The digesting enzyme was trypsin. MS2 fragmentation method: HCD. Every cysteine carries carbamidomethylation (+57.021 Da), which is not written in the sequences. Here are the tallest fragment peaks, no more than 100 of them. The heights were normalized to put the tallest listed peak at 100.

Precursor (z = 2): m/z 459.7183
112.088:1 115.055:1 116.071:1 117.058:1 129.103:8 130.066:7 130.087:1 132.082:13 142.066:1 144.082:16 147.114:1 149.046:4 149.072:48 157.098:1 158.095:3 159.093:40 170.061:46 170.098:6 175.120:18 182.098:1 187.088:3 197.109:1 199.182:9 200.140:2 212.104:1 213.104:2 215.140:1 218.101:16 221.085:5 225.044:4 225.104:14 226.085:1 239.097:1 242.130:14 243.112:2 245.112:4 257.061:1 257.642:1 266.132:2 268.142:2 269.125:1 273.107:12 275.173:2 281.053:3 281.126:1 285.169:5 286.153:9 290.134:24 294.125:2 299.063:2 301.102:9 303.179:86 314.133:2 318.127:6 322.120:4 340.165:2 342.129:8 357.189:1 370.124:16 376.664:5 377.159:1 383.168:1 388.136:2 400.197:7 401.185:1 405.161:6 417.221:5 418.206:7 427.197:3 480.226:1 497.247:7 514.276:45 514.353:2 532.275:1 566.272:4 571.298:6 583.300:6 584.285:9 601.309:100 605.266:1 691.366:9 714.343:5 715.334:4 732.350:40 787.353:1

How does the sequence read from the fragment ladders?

With a charge of 2+, the precursor at m/z 459.7183 amounts to 917.422 Da as a neutral molecule.

y series, read from the C-terminus, starting from water plus a proton (19.018):
y1 175.120: +156.102 = R
y2 303.179: +128.059 = Q
y3 417.221: +114.042 = N
y4 514.276: +97.055 = P
y5 601.309: +87.033 = S
y6 732.350: +131.041 = M
Final y -> MH+: 186.08 = W

b ions read from the N-terminal end; the starting point is a proton (1.007):
b2 318.127: +317.120 = a gap, perhaps M + W
b3 405.161: +87.034 = S

The matched peptide is WMSPNQR, calculated mass 917.418 Da.

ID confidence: secure
Fragment annotation: 112.088 = immonium R-NH3 | 158.095 = y1-NH3 | 159.093 = immonium W | 175.120 = y1 | 212.104 = internal-PN | 243.112 = internal-NQ | 257.642 = y4^2+ | 285.169 = y2-H2O | 286.153 = y2-NH3 | 290.134 = a2 | 303.179 = y2 | 318.127 = b2 | 340.165 = internal-PNQ | 400.197 = y3-NH3 | 405.161 = b3 | 417.221 = y3 | 427.197 = internal-SPNQ | 497.247 = y4-NH3 | 514.276 = y4 | 583.300 = y5-H2O | 584.285 = y5-NH3 | 601.309 = y5 | 714.343 = y6-H2O | 732.350 = y6